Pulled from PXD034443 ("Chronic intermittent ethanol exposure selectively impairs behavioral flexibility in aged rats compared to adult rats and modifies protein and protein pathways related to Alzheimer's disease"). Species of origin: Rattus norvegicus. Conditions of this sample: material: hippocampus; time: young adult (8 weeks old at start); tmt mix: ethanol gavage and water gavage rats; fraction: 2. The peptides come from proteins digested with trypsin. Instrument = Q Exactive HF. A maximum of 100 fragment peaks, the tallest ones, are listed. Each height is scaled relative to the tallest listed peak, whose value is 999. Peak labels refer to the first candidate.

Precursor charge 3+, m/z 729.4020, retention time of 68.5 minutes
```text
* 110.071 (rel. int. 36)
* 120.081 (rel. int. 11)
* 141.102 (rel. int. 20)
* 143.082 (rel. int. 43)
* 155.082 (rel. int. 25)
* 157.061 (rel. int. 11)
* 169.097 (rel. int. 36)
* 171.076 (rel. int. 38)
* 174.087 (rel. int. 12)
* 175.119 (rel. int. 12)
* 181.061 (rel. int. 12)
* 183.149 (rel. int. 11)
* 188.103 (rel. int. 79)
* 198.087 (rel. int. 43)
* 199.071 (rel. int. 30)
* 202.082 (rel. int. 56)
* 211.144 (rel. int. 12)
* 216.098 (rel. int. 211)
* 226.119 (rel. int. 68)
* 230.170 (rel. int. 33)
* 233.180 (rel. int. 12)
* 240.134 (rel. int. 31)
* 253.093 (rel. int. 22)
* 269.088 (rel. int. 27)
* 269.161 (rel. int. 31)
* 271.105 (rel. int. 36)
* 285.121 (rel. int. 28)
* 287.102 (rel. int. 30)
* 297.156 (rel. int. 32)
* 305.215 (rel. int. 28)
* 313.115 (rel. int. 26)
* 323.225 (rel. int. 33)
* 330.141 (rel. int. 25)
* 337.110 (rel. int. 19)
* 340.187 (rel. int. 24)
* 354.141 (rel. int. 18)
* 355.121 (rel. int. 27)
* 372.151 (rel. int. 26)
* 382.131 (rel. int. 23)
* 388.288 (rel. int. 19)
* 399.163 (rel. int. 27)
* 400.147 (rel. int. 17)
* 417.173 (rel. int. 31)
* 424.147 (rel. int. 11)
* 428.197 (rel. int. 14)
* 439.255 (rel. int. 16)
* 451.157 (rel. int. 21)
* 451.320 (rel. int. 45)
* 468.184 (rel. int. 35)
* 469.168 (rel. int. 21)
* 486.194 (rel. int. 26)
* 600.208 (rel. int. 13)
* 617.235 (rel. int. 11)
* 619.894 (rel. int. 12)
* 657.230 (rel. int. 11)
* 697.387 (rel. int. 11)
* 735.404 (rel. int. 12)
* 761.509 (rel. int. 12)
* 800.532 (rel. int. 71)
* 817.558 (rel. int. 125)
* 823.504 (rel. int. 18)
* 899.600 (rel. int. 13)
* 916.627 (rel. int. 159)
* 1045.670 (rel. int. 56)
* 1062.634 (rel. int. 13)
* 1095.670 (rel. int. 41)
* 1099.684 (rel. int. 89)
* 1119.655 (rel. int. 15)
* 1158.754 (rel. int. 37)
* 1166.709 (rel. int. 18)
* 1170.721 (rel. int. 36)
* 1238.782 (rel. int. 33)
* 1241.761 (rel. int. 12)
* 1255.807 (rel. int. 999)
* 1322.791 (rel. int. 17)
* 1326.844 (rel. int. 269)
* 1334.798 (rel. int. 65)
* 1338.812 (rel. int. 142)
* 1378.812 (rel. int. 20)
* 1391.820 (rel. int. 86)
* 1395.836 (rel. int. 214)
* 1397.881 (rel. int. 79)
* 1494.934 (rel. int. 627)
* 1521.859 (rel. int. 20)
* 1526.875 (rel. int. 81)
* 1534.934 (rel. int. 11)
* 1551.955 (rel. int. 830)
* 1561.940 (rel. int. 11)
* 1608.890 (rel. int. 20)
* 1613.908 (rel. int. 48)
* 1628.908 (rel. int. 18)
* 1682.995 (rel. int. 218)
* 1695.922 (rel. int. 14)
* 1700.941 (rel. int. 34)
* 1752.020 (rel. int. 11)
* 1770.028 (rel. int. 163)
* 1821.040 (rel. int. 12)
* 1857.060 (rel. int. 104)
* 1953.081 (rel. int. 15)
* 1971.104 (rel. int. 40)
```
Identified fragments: internal-PA-CO (141.10) | internal-AA (143.08) | internal-GP (155.08) | internal-PA (169.10) | internal-NS-CO (174.09) | internal-PL-CO (183.15) | a2 (188.10) | b2-H2O (198.09) | b2-NH3 (199.07) | internal-NS (202.08) | internal-PL (211.14) | b2 (216.10) | internal-GPA (226.12) | internal-PAA (240.13) | internal-GPAA (297.16) | intact tag (305.22) | b3-NH3 (313.12) | b3 (330.14) | internal-PLE (340.19) | b4-H2O (399.16) | b4-NH3 (400.15) | b4 (417.17) | internal-PLEV (439.26) | y1 (451.32) | b5-H2O (486.19) | b6-H2O (617.24) | y8-NH3^2+ (619.89) | y4-NH3 (800.53) | y4 (817.56) | y5-NH3 (899.60) | y5 (916.63) | y6 (1045.67) | y7 (1158.75) | y8-NH3 (1238.78) | y8 (1255.81) | y9 (1326.84) | y10 (1397.88) | y11 (1494.93) | y12-NH3 (1534.93) | y12 (1551.96) | y13 (1683.00) | y14-H2O (1752.02) | y14 (1770.03) | y15 (1857.06) | y16-H2O (1953.08) | y16 (1971.10)
Proposed peptide: NTNSSMGPAAPLEVPLRK(tmtpro)
ID confidence: near certain, 99%
Could also be: none in contention
PTMs: a TMTpro tag on K18
Matched intensity: 74%
Bonds covered: 14 of 17
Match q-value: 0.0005
Order not fixed by the main ion series: N1-T2, P15-R17